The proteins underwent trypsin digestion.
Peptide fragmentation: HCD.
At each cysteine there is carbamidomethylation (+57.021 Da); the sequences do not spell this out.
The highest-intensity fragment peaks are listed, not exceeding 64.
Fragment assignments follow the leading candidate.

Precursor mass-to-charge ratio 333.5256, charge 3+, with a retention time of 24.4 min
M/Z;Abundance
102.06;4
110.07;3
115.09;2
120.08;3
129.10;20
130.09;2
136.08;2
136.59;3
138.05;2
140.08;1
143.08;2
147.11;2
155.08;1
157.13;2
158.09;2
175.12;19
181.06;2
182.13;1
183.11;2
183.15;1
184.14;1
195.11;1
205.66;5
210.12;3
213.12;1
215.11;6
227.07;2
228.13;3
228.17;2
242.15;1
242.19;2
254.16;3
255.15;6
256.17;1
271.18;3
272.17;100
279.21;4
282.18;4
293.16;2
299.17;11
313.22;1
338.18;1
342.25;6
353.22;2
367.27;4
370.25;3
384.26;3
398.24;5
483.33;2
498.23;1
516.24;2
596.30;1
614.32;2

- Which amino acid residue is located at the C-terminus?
  Arginine, R.

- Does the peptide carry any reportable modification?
  Negative.

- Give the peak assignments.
  175.12 = y1 +R | 272.17 = y2 +P | 136.59 = y2(2+) | 516.24 = y4 +ED | 242.19 = b2 +IK | 313.22 = b3 +A | 384.26 = b4 +A | 483.33 = b5 +V | 158.09 = y1-NH3 | 254.16 = y2-H2O | 255.15 = y2-NH3 | 498.23 = y4-H2O | 115.09 = int. AA-CO | 143.08 = int. AA | 242.15 = int. AAV | 271.18 = int. KAA | 370.25 = int. KAAV | 102.06 = immonium E

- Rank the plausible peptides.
  IKAAVEDPR, confident, 99%

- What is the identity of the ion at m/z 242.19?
  The peak at m/z 242.19 is the ion b2, which here means the first 2 residues (IK), charge 1+.